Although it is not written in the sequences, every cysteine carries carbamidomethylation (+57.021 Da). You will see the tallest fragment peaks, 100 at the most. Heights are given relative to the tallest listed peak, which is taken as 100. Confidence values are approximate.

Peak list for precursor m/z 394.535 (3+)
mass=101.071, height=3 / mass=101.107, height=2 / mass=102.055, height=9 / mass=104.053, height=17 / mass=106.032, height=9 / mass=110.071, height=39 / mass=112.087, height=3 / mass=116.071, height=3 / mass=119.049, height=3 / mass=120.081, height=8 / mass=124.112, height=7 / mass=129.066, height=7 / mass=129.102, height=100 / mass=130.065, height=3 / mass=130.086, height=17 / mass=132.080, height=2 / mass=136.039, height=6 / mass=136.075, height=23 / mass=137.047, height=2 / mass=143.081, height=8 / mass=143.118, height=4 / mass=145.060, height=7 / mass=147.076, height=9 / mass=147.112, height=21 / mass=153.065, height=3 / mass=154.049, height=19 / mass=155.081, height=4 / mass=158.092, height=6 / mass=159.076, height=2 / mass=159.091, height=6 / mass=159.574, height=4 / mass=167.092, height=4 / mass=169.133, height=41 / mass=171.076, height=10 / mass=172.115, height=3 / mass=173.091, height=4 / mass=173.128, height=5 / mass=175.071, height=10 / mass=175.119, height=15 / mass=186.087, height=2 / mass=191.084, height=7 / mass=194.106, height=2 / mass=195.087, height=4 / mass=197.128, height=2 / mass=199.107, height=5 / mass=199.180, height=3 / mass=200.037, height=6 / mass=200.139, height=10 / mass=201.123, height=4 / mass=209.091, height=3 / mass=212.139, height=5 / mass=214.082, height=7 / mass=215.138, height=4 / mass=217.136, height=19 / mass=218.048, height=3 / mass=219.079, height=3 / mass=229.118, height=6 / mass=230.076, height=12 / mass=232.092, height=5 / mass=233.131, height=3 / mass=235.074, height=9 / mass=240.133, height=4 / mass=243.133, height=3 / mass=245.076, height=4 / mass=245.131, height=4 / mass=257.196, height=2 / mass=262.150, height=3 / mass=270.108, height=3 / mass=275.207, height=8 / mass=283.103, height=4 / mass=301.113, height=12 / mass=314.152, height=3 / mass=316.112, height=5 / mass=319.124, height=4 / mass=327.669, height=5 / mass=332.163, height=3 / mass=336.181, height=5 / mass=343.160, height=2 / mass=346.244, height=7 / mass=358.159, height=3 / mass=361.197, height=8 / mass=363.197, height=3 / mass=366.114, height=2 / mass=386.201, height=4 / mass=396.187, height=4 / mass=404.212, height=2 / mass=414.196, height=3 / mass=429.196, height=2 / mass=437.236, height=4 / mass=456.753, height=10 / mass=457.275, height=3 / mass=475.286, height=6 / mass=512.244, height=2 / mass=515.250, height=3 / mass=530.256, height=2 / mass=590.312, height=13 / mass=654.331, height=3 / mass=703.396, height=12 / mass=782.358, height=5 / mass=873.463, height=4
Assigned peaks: immonium K (101.107); immonium E (102.055); immonium M (104.053); y(1)-H2O (129.102); y(1)-NH3 (130.086); y(1) (147.112); a(2) (217.136); b(2) (245.131); y(2)-H2O (257.196); y(2) (275.207); b(3)-H2O (314.152); b(3) (332.163); y(3) (346.244); y(4)-H2O (457.275); y(4) (475.286); y(5) (590.312); y(6) (703.396); y(8)-CH4SO (873.463)
Likeliest peptide: IMSM[Oxidation]IDEAKK (confident, 99%)
Modifications: oxidation on M4; Elemental formula: C49H88N12O17S2; Matched intensity: 33%; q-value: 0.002; Protein match: Apolipoprotein A-I (Apoa1, P04639); Position in protein: 246-255; Taxon: Rattus norvegicus; Neutral mass: 1180.583 Da

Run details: Origin (species): Rattus norvegicus. Recorded for this sample: method: nanoLC-MS/MS, data-dependent acquisition, label-free. The proteins were cleaved with trypsin.